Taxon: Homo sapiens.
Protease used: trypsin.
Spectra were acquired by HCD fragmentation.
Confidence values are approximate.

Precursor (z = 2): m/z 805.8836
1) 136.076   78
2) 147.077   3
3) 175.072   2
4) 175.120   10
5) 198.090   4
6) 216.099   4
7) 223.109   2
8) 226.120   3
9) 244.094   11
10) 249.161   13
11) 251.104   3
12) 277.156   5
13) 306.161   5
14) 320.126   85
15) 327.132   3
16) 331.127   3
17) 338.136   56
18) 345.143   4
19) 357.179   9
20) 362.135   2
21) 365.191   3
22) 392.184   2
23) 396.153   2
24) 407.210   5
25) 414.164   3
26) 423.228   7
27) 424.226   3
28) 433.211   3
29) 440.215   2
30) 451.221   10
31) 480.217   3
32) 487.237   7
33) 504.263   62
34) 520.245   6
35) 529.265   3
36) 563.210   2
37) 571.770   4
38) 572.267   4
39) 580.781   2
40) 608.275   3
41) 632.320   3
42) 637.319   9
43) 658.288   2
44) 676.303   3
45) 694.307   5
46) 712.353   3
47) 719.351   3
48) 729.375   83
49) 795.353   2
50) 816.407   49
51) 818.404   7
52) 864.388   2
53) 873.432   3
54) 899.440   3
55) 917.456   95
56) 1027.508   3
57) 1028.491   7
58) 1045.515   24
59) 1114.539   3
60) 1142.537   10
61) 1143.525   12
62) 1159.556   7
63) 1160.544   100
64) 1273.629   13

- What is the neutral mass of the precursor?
  1609.753 Da, the result of (m/z minus 1.00728) times 2.

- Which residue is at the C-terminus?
  Arginine, written R.

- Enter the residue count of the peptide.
  14 residues.

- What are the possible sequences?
  SSYLN[Deamidated]QTSPQPTMR (confident)

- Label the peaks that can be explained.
  136.076 Y immonium, 147.077 a2, 175.072 b2, 175.120 y1, 216.099 internal-N[Deamidated]Q-CO, 223.109 internal-SY-CO, 226.120 internal-PQ, 244.094 internal-N[Deamidated]Q, 249.161 internal-YL-CO, 251.104 internal-SY, 277.156 internal-YL, 306.161 y2, 320.126 b3-H2O, 327.132 internal-N[Deamidated]QT-H2O, 338.136 b3, 345.143 internal-N[Deamidated]QT, 357.179 internal-LN[Deamidated]Q, 392.184 internal-YLN[Deamidated], 407.210 y3, 423.228 a4, 433.211 b4-H2O, 451.221 b4, 487.237 y4-NH3, 504.263 y4, 520.245 internal-YLN[Deamidated]Q, 571.770 y10-H2O^2, 572.267 y10-NH3^2, 580.781 y10^2, 632.320 y5, 637.319 y11^2, 676.303 b6-H2O, 694.307 b6, 712.353 y6-NH3, 729.375 y6, 795.353 b7, 816.407 y7, 899.440 y8-H2O, 917.456 y8, 1027.508 y9-H2O, 1028.491 y9-NH3, 1045.515 y9, 1142.537 y10-H2O, 1143.525 y10-NH3, 1160.544 y10, 1273.629 y11